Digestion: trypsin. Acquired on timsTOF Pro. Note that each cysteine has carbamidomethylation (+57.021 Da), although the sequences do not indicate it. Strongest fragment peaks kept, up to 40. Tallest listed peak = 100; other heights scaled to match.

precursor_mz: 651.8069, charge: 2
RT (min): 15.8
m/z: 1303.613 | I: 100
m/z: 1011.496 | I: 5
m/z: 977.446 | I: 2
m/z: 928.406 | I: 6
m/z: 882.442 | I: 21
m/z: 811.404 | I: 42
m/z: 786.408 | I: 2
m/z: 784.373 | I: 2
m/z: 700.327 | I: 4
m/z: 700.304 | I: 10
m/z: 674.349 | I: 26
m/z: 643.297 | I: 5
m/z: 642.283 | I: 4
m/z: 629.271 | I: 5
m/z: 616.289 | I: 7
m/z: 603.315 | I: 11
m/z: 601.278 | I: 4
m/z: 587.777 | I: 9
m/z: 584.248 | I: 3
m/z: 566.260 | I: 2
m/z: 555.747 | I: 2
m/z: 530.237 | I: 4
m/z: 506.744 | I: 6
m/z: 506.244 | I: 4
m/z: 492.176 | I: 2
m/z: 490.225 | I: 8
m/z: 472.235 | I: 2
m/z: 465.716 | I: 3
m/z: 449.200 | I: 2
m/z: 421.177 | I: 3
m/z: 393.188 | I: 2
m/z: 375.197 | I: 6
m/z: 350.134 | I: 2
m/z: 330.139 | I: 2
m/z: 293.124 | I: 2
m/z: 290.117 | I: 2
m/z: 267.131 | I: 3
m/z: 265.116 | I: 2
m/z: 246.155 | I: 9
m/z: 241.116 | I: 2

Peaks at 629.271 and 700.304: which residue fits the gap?
Observed 71.033, residue mass 71.037, matched to alanine (A).

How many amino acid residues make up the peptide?
Residues: 12.

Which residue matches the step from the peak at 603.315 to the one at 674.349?
The peaks are 71.034 apart, matching alanine (A) with residue mass 71.037.

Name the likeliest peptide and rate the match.
1. AGYEAHALDEAR (prob. 99%)

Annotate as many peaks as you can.
246.155 -> y2, 375.197 -> y3, 490.225 -> y4, 603.315 -> y5, 674.349 -> y6, 811.404 -> y7, 882.442 -> y8, 1011.496 -> y9, 506.244 -> y9++, 587.777 -> y10++, 616.289 -> y11++, 421.177 -> b4, 629.271 -> b6, 700.304 -> b7, 928.406 -> b9, 555.747 -> b11-H2O++, 643.297 -> precursor-NH3++, 350.134 -> internal GYE